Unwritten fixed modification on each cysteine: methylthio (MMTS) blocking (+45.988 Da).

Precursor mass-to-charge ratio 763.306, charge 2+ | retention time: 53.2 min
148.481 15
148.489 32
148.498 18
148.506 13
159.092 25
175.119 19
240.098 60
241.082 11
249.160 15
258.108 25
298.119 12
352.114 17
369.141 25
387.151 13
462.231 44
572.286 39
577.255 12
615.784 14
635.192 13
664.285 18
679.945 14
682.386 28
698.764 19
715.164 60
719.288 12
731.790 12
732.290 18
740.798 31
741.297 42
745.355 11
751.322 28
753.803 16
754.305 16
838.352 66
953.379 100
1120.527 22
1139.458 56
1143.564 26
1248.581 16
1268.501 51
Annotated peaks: y(1) +R (175.119), y(4) +GTE (462.231), y(5) +D (577.255), y(6) +S (664.285), y(7) +S (751.322), y(8) +S (838.352), y(9) +D (953.379), y(10) +W (1139.458), y(11) +E (1268.501), b(2) +EQ (258.108), b(3) +E (387.151), b(2)-H2O (240.098), b(2)-NH3 (241.082), b(3)-H2O (369.141), prec-H2O²⁺ (754.305), imm W (159.092)
Best match: EQEWDSSSDGTER
Conf.: almost certain
Runners-up: n/a
Mods: none; Formula: C60H88N18O29; Theoretical neutral mass: 1524.5965 Da; Intensity explained: 52%; Backbone bonds with an ion: 9 of 12; Order not fixed by the main ion series: E1-Q2, G10-E12

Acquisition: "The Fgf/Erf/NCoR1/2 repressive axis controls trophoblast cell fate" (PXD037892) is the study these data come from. The sample comes from Mus musculus. Sample details: strain: TSGFP trophoblast stem cell line; material: trophoblast stem cells; genotype: Tbl1x-3xFlag overexpression; treatment: PD0325901; dose: 3 µM; extract: anti-FLAG co-immunoprecipitation of nuclear extract, on-bead digest; method: Orbitrap Fusion Lumos. The digest was prepared with trypsin. Acquired with HCD fragmentation.